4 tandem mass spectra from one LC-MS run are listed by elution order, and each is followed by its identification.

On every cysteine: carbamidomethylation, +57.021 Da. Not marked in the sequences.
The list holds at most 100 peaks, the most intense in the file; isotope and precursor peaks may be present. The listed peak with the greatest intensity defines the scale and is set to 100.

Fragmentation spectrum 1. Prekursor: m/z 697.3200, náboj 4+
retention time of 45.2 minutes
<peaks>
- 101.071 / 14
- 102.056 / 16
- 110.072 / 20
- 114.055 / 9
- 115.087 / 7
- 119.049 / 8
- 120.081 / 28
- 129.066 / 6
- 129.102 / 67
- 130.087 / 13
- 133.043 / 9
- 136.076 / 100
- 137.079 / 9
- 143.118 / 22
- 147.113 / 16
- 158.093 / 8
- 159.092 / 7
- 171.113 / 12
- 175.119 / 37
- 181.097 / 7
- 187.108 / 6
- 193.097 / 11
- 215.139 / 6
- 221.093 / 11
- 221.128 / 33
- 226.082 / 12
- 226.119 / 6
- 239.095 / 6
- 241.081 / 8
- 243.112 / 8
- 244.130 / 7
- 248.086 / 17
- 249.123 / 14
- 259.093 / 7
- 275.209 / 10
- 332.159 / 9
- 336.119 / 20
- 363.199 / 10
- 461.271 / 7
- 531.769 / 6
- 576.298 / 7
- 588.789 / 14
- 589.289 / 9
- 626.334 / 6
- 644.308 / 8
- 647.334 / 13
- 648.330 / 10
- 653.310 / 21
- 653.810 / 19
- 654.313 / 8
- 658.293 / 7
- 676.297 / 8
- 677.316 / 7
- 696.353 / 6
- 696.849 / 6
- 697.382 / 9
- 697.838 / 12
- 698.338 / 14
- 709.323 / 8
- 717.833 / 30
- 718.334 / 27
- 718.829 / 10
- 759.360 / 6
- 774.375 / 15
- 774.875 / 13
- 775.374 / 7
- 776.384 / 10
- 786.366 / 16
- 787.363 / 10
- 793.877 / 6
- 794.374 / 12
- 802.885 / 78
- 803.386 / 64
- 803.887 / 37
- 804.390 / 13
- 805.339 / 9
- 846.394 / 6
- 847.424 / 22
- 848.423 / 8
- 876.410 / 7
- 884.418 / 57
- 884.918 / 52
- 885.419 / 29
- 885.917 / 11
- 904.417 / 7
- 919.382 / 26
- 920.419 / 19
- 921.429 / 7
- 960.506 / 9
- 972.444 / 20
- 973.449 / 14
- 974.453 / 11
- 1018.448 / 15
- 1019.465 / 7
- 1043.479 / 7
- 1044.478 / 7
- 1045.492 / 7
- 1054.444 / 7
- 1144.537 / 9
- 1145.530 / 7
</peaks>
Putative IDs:
* KMATDEENVYGLEENAQSRQESTR via the M+1 peak, fairly confident
Modified residues: none; Formula: C112H181N35O46S; Species: Homo sapiens; Order taken from the database: K1-E6, A16-E21, S22-T23
Fragment matches: 101.071 imm(Q), 102.056 imm(E), 136.076 imm(Y), 137.079 imm(Y) isotope, 143.118 int GL-CO, 158.093 y1-NH3, 171.113 int GL, 175.119 y1, 193.097 int YG-CO, 221.093 int YG, 241.081 int EE-H2O, 259.093 int EE, 363.199 y3, 531.769 y9++, 588.789 y10++, 589.289 y10++ isotope, 644.308 y11-H2O++, 653.310 y11++, 653.810 y11++ isotope, 654.313 y11++ 2nd isotope, 658.293 b6-H2O, 676.297 b6, 709.323 y12-NH3++, 717.833 y12++, 718.334 y12++ isotope, 718.829 y12++ 2nd isotope, 774.375 y13++, 774.875 y13++ isotope, 775.374 y13++ 2nd isotope, 793.877 y14-H2O++, 794.374 y14-NH3++, 802.885 y14++, 803.386 y14++ isotope, 803.887 y14++ 2nd isotope, 804.390 y14++ 3rd isotope, 805.339 b7, 884.418 y15++, 884.918 y15++ isotope, 885.419 y15++ 2nd isotope, 885.917 y15++ 3rd isotope, 919.382 b8, 1018.448 b9

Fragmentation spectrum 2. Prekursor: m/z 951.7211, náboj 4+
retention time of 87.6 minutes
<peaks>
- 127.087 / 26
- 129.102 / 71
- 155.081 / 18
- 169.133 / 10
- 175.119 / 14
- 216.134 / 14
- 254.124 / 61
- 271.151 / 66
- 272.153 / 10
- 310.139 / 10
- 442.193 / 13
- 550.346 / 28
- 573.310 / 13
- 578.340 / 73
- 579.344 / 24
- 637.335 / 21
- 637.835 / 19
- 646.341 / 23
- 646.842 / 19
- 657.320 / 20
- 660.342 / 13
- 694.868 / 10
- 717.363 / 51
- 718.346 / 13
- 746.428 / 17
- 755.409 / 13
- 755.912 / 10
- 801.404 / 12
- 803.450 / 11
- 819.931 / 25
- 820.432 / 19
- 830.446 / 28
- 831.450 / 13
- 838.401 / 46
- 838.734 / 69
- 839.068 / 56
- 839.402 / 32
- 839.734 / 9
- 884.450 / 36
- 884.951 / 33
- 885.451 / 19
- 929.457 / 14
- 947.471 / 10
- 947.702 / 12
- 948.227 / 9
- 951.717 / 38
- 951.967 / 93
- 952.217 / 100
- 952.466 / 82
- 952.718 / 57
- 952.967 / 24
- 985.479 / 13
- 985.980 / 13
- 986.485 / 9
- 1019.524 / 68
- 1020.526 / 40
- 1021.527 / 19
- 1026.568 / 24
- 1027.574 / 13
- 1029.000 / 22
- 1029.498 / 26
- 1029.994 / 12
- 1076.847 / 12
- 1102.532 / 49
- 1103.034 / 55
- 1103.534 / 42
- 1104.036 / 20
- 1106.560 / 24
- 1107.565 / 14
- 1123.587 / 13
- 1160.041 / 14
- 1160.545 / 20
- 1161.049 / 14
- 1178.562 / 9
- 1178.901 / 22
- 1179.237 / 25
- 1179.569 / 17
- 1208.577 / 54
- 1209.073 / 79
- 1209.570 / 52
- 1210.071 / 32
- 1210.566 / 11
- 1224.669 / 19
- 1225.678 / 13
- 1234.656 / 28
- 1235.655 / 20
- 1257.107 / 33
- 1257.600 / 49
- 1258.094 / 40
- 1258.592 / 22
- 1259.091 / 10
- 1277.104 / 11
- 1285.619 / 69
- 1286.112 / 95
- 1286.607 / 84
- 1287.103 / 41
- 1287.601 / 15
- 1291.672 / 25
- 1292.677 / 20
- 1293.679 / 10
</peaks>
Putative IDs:
* NRPPLPAGTN[+0.9840]SKGPPDFSSDEEREPTPVLGSGAAAAGR, confident
Modified residues: deamidation on N10; Formula: C161H255N49O58; Mass error: +1.1 ppm; Species: Homo sapiens; Order taken from the database: N1-R2, P3-L5, P6-A7, T9-N10, S19-D20, R23-E24, P25-T26, P27-V28, G32-G37
Fragment matches: 127.087 int GP-CO, 155.081 int GP, 175.119 y1, 216.134 int SK, 254.124 b2-NH3, 271.151 b2, 272.153 b2 isotope, 310.139 int PPD, 442.193 int PAGTN[+0.9840], 550.346 a5, 573.310 y7, 578.340 b5, 579.344 b5 isotope, 637.335 b13-H2O++, 637.835 b13-H2O++ isotope, 646.341 b13++, 646.842 b13++ isotope, 657.320 y20+++, 660.342 y8, 694.868 b14++, 717.363 y9, 746.428 b7, 755.409 y16++, 755.912 y16++ isotope, 803.450 b8, 819.931 y17++, 820.432 y17++ isotope, 830.446 y10, 831.450 y10 isotope, 838.401 y25+++, 838.734 y25+++ isotope, 839.068 y25+++ 2nd isotope, 839.402 y25+++ 3rd isotope, 884.450 y18++, 884.951 y18++ isotope, 885.451 y18++ 2nd isotope, 947.471 prec-NH3++++, 951.717 prec++++, 951.967 prec++++ isotope, 952.217 prec++++ 2nd isotope, 952.466 prec++++ 3rd isotope, 985.479 y20++, 985.980 y20++ isotope, 986.485 y20++ 2nd isotope, 1019.524 b10, 1020.526 b10 isotope, 1021.527 b10 2nd isotope, 1026.568 y12, 1027.574 y12 isotope, 1029.000 y21++, 1029.498 y21++ isotope, 1029.994 y21++ 2nd isotope, 1102.532 y22++, 1103.034 y22++ isotope, 1103.534 y22++ 2nd isotope, 1104.036 y22++ 3rd isotope, 1106.560 b11, 1107.565 b11 isotope, 1160.041 y23++, 1160.545 y23++ isotope, 1161.049 y23++ 2nd isotope, 1178.562 y36+++, 1178.901 y36+++ isotope, 1179.237 y36+++ 2nd isotope, 1179.569 y36+++ 3rd isotope, 1208.577 y24++, 1209.073 y24++ isotope, 1209.570 y24++ 2nd isotope, 1210.071 y24++ 3rd isotope, 1224.669 y14, 1225.678 y14 isotope, 1234.656 b12, 1235.655 b12 isotope, 1257.107 y25++, 1257.600 y25++ isotope, 1258.094 y25++ 2nd isotope, 1258.592 y25++ 3rd isotope, 1277.104 y26-NH3++, 1285.619 y26++, 1286.112 y26++ isotope, 1286.607 y26++ 2nd isotope, 1287.103 y26++ 3rd isotope, 1291.672 b13, 1292.677 b13 isotope, 1293.679 b13 2nd isotope

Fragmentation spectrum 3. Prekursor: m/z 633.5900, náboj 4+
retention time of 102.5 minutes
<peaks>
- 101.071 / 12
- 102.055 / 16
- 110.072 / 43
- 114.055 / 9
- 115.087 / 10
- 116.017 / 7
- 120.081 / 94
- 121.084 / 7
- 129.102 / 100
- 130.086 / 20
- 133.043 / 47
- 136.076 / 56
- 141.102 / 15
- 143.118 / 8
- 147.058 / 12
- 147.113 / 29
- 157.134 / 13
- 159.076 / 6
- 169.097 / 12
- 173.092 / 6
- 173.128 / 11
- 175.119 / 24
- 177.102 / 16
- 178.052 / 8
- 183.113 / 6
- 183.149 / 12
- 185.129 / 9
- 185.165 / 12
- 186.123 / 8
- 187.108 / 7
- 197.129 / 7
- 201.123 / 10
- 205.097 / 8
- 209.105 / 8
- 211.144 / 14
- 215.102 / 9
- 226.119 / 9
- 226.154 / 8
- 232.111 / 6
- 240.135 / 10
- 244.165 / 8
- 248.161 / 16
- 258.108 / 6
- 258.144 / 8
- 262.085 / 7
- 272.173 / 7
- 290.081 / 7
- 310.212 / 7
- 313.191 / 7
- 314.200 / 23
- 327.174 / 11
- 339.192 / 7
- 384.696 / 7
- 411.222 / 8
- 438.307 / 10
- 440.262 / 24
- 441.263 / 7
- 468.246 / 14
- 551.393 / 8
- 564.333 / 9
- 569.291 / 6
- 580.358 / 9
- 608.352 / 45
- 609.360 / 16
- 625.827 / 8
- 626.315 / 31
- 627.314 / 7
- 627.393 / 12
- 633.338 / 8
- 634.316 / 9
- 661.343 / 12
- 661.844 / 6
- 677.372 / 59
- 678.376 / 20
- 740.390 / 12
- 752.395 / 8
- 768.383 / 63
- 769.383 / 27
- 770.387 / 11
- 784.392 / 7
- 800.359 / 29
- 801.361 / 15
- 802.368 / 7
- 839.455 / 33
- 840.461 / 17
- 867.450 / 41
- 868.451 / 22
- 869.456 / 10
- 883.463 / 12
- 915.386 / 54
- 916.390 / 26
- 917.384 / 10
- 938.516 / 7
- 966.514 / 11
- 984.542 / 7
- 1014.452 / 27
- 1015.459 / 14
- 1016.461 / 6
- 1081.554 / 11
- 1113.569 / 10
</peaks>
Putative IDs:
* KPLVLCGDLN[+0.9840]VAHEEIDLRNPK, fairly confident
* KPLVLCGDLNVAHEEIDLRNPK via the M+1 peak, doubtful
Either deamidation, or the instrument picked a heavier isotope.
Modified residues: deamidation on N10; Formula: C110H183N31O35S; Mass error: +3.8 ppm; Species: Homo sapiens; Order taken from the database: K1-P2, L3-V4, C6-D8, N10-V11, H13-E14, E15-D17, L18-N20
Fragment matches, assuming the first: 102.055 imm(E), 110.072 imm(H), 129.102 y1-H2O, 130.086 y1-NH3, 133.043 imm(C(cam)), 147.113 y1, 211.144 b4-NH3++, 226.154 b2, 244.165 y2, 310.212 int PLV, 314.200 y5++, 438.307 b4, 551.393 b5, 625.827 y10++, 627.393 y5, 661.343 y11++, 661.844 y11++ isotope, 768.383 y13++, 883.463 b8, 984.542 y8

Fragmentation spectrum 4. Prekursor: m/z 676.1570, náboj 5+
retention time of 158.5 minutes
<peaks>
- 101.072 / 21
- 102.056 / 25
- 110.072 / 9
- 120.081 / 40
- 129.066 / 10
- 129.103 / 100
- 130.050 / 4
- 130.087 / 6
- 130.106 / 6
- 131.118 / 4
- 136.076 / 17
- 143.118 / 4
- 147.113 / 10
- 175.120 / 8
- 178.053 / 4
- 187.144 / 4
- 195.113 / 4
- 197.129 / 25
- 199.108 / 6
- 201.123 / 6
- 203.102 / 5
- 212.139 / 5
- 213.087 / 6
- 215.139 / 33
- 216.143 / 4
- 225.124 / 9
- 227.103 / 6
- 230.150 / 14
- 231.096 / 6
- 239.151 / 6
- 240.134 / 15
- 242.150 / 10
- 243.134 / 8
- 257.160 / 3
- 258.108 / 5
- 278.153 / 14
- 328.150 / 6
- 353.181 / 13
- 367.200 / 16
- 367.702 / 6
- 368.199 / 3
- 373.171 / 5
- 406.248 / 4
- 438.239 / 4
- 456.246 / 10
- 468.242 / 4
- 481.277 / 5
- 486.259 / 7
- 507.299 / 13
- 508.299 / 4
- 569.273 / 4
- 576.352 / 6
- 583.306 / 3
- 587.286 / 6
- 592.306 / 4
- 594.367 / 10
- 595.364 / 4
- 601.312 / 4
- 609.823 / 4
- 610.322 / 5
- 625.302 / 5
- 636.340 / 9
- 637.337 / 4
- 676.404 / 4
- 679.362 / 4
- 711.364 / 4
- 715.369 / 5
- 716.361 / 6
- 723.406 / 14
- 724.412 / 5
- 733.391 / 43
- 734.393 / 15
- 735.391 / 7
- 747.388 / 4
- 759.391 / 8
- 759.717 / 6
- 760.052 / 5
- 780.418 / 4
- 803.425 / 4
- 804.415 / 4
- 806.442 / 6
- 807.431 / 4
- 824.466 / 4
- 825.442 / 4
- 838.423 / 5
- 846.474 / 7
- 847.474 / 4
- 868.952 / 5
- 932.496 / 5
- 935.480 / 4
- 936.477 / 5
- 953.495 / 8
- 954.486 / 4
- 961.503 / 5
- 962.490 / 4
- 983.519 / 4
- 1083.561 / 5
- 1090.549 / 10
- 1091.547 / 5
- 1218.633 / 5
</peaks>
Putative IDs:
* EIQKLETELQEATKEFQIKEDIPETKMK, confident
Modified residues: none; Formula: C148H246N36O51S; Mass error: +0.1 ppm; Species: Homo sapiens; Order taken from the database: E1-I2, Q3-E8, L9-E11, A12-T13, K14-I18
Fragment matches: 101.072 imm(Q), 102.056 a1, 120.081 imm(F), 129.103 y1-H2O, 130.087 y1-NH3, 130.106 y1-H2O isotope, 147.113 y1, 195.113 y3-NH3++, 199.108 int PE-CO, 203.102 int ET-CO, 212.139 int TK-H2O, 213.087 int ET-H2O, 215.139 a2, 216.143 a2 isotope, 225.124 b2-H2O, 227.103 int PE, 230.150 int TK, 231.096 int ET, 242.150 int IQ, 243.134 b2, 257.160 int QK, 258.108 int QE, 278.153 y2, 328.150 int PET, 353.181 b3-H2O, 367.200 y6++, 367.702 y6++ isotope, 373.171 int KED, 406.248 y3, 456.246 int PETK, 481.277 b4-H2O, 486.259 b8++, 507.299 y4, 508.299 y4 isotope, 587.286 int PETKM, 594.367 b5-H2O, 601.312 y10-NH3++, 609.823 y10++, 610.322 y10++ isotope, 636.340 y5, 637.337 y5 isotope, 679.362 y17+++, 716.361 y6-NH3, 723.406 b6-H2O, 724.412 b6-H2O isotope, 733.391 y6, 734.393 y6 isotope, 735.391 y6 2nd isotope, 825.442 b7-NH3, 846.474 y7, 847.474 y7 isotope, 932.496 y15++, 953.495 b8-H2O, 954.486 b8-NH3, 961.503 y8, 1090.549 y9, 1091.547 y9 isotope, 1218.633 y10

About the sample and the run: The sample originates from Homo sapiens. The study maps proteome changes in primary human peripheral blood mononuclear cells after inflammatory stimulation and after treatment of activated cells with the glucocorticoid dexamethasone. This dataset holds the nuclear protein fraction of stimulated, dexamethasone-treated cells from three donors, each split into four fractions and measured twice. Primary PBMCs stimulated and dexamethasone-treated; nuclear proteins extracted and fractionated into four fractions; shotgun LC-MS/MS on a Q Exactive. The sample: material: peripheral blood mononuclear cells; treatment: inflammatory stimulation plus dexamethasone; extract: nuclear proteins; method: Q Exactive LC-MS/MS. The protein sample was treated with trypsin for digestion. Precursors were fragmented using HCD.